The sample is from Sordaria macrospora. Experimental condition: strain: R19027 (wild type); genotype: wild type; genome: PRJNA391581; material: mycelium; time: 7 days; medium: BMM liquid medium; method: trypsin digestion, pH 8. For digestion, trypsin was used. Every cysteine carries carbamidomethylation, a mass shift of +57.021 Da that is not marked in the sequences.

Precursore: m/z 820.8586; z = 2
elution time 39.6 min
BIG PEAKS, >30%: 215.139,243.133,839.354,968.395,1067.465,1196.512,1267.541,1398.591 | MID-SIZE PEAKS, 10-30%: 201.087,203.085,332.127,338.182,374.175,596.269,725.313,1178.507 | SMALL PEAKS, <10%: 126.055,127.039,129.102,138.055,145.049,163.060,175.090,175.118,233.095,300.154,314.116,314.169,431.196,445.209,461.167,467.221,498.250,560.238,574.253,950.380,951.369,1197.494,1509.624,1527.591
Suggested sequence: IEMAEVENEEEYR
Chance of being right: 99%
Runners-up: none
Modified residues: none
Precursor mass error: -0.6 ppm
Matched intensity: 92%
Bond coverage: 11 of 12
From protein: G domain-containing protein (SMACR_06945, A0A8S8ZGE2)
Location: 343-355
Organism: Sordaria macrospora
Neutral mass: 1639.703 Da
Stretches of unproven order: I1-E2
Matched peaks: 175.118 y(1) | 338.182 y(2) | 467.221 y(3) | 596.269 y(4) | 725.313 y(5) | 839.354 y(6) | 968.395 y(7) | 1067.465 y(8) | 1196.512 y(9) | 1267.541 y(10) | 1398.591 y(11) | 243.133 b(2) | 374.175 b(3) | 445.209 b(4) | 574.253 b(5) | 950.380 y(7)-H2O | 951.369 y(7)-NH3 | 1178.507 y(9)-H2O | 1509.624 y(12)-H2O | 215.139 a(2) | 175.090 int. MA-CO | 201.087 int. AE | 203.085 int. MA | 300.154 int. AEV | 314.116 int. EMA-H2O | 332.127 int. EMA | 431.196 int. MAEV | 461.167 int. EMAE